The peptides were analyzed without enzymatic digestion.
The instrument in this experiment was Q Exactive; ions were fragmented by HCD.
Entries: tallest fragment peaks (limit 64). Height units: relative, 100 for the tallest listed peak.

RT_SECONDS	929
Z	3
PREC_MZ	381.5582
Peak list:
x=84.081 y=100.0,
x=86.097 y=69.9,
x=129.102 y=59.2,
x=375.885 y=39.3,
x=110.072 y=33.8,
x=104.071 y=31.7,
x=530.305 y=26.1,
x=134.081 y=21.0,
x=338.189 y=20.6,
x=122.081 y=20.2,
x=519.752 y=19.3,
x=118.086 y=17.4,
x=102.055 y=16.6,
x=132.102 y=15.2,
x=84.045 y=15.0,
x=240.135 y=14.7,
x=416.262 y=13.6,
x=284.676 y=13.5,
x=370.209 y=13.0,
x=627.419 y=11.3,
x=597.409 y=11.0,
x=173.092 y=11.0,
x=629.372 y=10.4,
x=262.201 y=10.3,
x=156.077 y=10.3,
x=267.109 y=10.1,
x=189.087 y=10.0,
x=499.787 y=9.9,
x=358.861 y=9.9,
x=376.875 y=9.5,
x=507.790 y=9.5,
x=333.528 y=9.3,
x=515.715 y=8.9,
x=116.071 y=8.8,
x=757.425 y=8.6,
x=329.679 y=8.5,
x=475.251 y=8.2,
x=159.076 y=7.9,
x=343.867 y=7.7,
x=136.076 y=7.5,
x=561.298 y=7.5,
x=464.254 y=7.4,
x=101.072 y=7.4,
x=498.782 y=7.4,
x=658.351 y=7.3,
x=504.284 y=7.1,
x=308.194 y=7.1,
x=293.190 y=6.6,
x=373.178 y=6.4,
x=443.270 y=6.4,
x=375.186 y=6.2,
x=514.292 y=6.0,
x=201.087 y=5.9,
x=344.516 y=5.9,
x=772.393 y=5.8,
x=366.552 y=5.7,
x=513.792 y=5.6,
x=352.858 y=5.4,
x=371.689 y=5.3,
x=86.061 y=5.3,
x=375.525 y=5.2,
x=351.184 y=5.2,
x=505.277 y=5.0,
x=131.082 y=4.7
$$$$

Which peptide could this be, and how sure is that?
KEKQVNQRI (99%)

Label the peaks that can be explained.
84.045  imm(E-H2O)
84.081  imm(K-NH3)
86.097  imm(L/I)
101.072  imm(Q)
102.055  imm(E)
132.102  y1
240.135  b2-H2O
375.885  parent-NH3+++
416.262  y3
443.270  y7++
498.782  y8-H2O++
507.790  y8++
514.292  b4
530.305  y4
629.372  y5
757.425  y6

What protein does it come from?
DNA polymerase kappa (POLK, Q9UBT6), residues 56 to 64.

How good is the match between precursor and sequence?
Theoretical m/z = 381.5595, thus error = -3.5 ppm.